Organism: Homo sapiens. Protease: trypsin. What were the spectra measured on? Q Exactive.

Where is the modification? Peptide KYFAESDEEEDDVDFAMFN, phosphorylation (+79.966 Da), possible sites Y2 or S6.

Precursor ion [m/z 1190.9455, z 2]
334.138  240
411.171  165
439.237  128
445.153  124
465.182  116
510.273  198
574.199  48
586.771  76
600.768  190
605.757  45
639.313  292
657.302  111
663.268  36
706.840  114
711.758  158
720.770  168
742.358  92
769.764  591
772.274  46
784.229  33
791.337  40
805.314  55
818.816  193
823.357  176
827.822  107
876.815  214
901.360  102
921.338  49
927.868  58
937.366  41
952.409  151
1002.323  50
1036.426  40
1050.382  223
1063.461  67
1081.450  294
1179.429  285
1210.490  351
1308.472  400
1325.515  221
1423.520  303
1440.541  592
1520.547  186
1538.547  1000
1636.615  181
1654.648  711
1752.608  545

Result: site S6, KYFAES(+79.97)DEEEDDVDFAMFN. The modification must be on S6, not on Y2, to fit b3+ at 439.237, b4+ at 510.273 and b5+ at 639.313.

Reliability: 99%
Identified fragments: 1538.547 [b12+], 1654.648 [b14-H3PO4+], 1440.541 [b12-H3PO4+], 769.764 [b12++], 1752.608 [b14+], 1308.472 [b10+], 1210.490 [b10-H3PO4+], 1423.520 [b11+], 1081.450 [b9-H3PO4+], 639.313 [b5+], 1179.429 [b9+], 1050.382 [b8+], 1325.515 [b11-H3PO4+], 876.815 [b14++], 510.273 [b4+], 823.357 [b7-H3PO4+], 720.770 [b12-H3PO4++], 411.171 [y3+], 952.409 [b8-H3PO4+], 439.237 [b3+], 465.182 [y4-NH3+], 827.822 [b14-H3PO4++], 901.360 [b15-H3PO4++], 921.338 [b7+], 605.757 [b10-H3PO4++], 663.268 [b11-H3PO4++]